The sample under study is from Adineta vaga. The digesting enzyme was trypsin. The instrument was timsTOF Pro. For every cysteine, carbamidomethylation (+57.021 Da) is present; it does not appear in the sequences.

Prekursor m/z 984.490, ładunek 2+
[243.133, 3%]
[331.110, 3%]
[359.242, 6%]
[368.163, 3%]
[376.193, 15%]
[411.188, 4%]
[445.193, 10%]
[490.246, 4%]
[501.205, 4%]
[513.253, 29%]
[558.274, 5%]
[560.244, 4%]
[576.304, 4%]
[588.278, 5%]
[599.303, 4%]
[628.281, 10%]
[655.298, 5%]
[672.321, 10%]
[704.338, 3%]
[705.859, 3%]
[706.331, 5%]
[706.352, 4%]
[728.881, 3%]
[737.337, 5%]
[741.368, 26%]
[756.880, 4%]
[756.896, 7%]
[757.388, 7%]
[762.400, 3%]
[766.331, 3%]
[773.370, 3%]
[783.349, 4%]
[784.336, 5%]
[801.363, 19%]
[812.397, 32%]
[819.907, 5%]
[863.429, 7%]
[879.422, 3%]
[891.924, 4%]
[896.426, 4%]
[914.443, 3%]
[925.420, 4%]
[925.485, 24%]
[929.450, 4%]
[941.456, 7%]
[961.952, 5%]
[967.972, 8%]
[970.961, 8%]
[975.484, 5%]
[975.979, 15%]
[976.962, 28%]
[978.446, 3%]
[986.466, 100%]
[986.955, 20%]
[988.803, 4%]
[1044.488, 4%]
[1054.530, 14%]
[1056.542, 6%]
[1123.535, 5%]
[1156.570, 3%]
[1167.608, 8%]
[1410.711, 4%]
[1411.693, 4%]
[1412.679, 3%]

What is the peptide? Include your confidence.
1. LESDINELEIALDHSNR - 0.99

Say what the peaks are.
243.133 (b2+) | 376.193 (y3+) | 445.193 (b4+) | 513.253 (y4+) | 558.274 (b5+) | 628.281 (y5+) | 655.298 (b6-NH3+) | 672.321 (b6+) | 705.859 (y12++) | 741.368 (y6+) | 762.400 (y13++) | 773.370 (a7+) | 783.349 (b7-H2O+) | 784.336 (b7-NH3+) | 801.363 (b7+) | 812.397 (y7+) | 819.907 (y14++) | 863.429 (y15++) | 896.426 (b8-H2O+) | 914.443 (b8+) | 925.485 (y8+) | 975.484 (precursor-H2O++) | 975.979 (precursor-NH3++) | 1054.530 (y9+) | 1156.570 (b10+) | 1167.608 (y10+) | 1410.711 (y12+)

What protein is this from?
Myosin heavy chain (EDS130_LOCUS23763, A0A814UHK3, Adineta ricciae), residues 1653 to 1669 (shared; other genes: 8).

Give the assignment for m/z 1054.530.
The m/z 1054.530 peak is y9+, meaning the last 9 residues (EIALDHSNR), charge 1+.

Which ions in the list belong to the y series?
y3, y4, y5, y6, y7, y8, y9, y10, y12, y13, y14 and y15.

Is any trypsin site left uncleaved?
Missed cleavages: none.